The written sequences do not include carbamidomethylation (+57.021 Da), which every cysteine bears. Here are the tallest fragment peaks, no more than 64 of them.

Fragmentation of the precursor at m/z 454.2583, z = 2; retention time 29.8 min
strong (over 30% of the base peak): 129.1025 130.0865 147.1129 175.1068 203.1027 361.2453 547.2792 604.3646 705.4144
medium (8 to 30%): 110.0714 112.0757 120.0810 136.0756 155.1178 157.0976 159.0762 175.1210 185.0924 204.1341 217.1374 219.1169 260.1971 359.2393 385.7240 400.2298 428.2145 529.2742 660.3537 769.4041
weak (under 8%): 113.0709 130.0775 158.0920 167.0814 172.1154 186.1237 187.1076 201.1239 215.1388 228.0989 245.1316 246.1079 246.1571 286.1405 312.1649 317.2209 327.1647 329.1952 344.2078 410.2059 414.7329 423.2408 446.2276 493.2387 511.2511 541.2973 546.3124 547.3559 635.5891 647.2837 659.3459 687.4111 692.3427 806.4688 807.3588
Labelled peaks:
147.1129  y1
260.1971  y2
361.2453  y3
604.3646  y6
705.4144  y7
806.4688  y8
203.1027  b2
129.1025  y1-H2O
130.0865  y1-NH3
687.4111  y7-H2O
344.2078  y7-H2O²⁺
185.0924  b2-H2O
286.1405  b3-H2O
175.1068  a2
159.0762  int(TG)
187.1076  int(SV)
201.1239  int(VT)
215.1388  int(TL)
228.0989  int(TGS-H2O)
246.1079  int(TGS)
Potential peptides:
1. TTTGSVTLK: 0.99
Modified residues: none
Chemical formula: C38H70N10O15
Theoretical neutral mass: 906.5022 Da
Precursor mass error: -0.2 ppm
Intensity explained: 54%
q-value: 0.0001
Protein match: argininosuccinate synthase (ASS, K4BXV0)
Position in protein: 429-437

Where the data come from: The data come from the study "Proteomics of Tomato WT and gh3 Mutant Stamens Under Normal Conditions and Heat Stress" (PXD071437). The sample is from Solanum lycopersicum. Experimental condition: strain: Micro-Tom; material: stamens from 10 mm floral buds. The digest was prepared with trypsin. The instrument in this experiment was Q Exactive.